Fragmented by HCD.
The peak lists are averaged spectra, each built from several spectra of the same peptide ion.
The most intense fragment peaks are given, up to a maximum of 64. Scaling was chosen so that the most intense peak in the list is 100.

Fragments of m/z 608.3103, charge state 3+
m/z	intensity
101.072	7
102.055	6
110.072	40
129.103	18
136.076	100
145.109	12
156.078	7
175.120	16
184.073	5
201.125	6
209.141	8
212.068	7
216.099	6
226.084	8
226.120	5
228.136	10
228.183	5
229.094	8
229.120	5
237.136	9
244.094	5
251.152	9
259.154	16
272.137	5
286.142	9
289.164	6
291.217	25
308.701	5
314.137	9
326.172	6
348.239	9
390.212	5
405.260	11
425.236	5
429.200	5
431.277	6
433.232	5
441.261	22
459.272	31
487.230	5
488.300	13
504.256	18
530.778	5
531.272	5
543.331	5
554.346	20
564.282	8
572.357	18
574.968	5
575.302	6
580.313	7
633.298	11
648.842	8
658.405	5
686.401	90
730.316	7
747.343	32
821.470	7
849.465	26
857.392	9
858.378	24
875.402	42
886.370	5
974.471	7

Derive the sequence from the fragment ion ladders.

The precursor's neutral mass is 1821.909 Da, given m/z 608.3103 and charge 3+.

With water plus a proton (19.018) as the starting point, the y ladder from the C-terminus reads:
y1 175.120: +156.102 = R
y2 289.164: +114.044 = N
y3 390.212: +101.048 = T
y4 504.256: +114.044 = N
y5 633.298: +129.042 = E
y6 747.343: +114.045 = N
y7 875.402: +128.059 = Q
y8 974.471: +99.069 = V
Intact peptide (MH+) less the final y ion: 848.45 = a stretch of undetermined residues

From a start of one proton (1.007), the b ions read from the N-terminal end:
b1 259.154: +258.147 = N with the terminal +144.10
b3 459.272: +200.118 = a gap (could be L/I + S, or T + V, in either order)
b4 572.357: +113.085 = L/I
b5 686.401: +114.044 = N
b6 849.465: +163.064 = Y

The steps fix [+144.1021]-N{200.118}LNYVQNENTNR, where a mass stands for residues that they leave open. Any L could be I.

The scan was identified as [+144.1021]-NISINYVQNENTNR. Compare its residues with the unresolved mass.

The gap of 200.118 is IS, calculated 200.116.
The peptide's calculated mass is 1821.909 Da.

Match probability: 99%
Fragment matches: 175.12 (y1+ +R); 289.16 (y2+ +N); 390.21 (y3+ +T); 504.26 (y4+ +N); 633.30 (y5+ +E); 747.34 (y6+ +N); 875.40 (y7+ +Q); 974.47 (y8+ +V); 259.15 (b1+ +[+144.1021]-N); 459.27 (b3+ +IS); 572.36 (b4+ +I); 686.40 (b5+ +N); 849.47 (b6+ +Y); 272.14 (y2-NH3+); 487.23 (y4-NH3+); 730.32 (y6-NH3+); 857.39 (y7-H2O+); 858.38 (y7-NH3+); 429.20 (y7-H2O++); 441.26 (b3-H2O+); 554.35 (b4-H2O+); 431.28 (a3+); 658.41 (a5+); 821.47 (a6+); 201.13 (internal IS); 216.10 (internal NT); 226.08 (internal NE-H2O); 228.14 (internal IN); 244.09 (internal NE); 101.07 (imm. Q); 102.06 (imm. E); 136.08 (imm. Y); 145.11 (cleaved tag)